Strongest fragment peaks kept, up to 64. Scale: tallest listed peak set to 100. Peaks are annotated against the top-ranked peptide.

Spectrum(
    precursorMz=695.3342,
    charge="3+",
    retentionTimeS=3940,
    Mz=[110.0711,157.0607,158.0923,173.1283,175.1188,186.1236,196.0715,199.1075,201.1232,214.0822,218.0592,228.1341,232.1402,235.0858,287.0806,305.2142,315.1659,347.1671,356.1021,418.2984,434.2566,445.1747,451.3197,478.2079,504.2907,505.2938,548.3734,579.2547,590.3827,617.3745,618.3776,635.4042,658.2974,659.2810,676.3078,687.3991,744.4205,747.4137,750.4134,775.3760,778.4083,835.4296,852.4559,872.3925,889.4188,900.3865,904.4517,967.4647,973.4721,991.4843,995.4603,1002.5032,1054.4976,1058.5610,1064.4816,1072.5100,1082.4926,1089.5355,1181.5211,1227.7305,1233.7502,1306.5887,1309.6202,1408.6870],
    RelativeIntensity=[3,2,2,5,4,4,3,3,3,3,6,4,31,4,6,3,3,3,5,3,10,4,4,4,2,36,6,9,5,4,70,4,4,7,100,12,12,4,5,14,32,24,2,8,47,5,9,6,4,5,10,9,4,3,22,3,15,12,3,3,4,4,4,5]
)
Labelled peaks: 158.0923 (y_1-NH3+) | 173.1283 (internal SI-CO) | 175.1188 (y_1+) | 199.1075 (internal PT) | 201.1232 (internal SI) | 218.0592 (internal C[Carbamidomethyl]G) | 228.1341 (internal IN) | 232.1402 (y_2+) | 305.2142 (cleaved tag) | 315.1659 (internal SIN) | 347.1671 (y_3+) | 434.2566 (b_1+) | 445.1747 (internal PTMD) | 478.2079 (y_4+) | 505.2938 (b_2+) | 579.2547 (y_5+) | 590.3827 (a_3+) | 618.3776 (b_3+) | 658.2974 (y_6-H2O+) | 659.2810 (y_6-NH3+) | 676.3078 (y_6+) | 750.4134 (a_4+) | 775.3760 (y_7+) | 778.4083 (b_4+) | 835.4296 (b_5+) | 872.3925 (y_8-NH3+) | 889.4188 (y_8+) | 967.4647 (a_6+) | 995.4603 (b_6+) | 1002.5032 (y_9+) | 1054.4976 (a_7+) | 1064.4816 (b_7-H2O+) | 1072.5100 (y_10-NH3+) | 1082.4926 (b_7+) | 1089.5355 (y_10+) | 1306.5887 (y_12+) | 1309.6202 (b_9+) | 1408.6870 (b_10+)
Possible peptides:
- [TMTpro]-EALC[Carbamidomethyl]GC[Carbamidomethyl]SINVPTMDGR (99%)
Calculated monoisotopic mass: 2082.9821 Da; Precursor error: -0.6 ppm; Bonds covered: 15 of 15; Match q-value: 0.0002; Source protein: DnaJ (Hsp40) homolog, subfamily B, member 4 (Dnajb4, A0A9K3Y755); Protein positions: 260-275; Taxon: Rattus norvegicus; Neutral mass: 2082.981 Da

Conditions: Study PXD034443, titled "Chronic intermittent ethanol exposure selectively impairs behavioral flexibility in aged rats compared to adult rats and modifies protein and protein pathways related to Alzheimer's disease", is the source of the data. Organism of origin: Rattus norvegicus. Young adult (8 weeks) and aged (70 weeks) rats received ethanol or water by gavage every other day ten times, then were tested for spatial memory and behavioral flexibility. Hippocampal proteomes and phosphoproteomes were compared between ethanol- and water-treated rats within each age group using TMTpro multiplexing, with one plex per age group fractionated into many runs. Sample details: material: hippocampus; time: young adult (8 weeks old at start); tmt mix: ethanol gavage and water gavage rats; fraction: 21. Digested with trypsin. Source instrument: Q Exactive HF.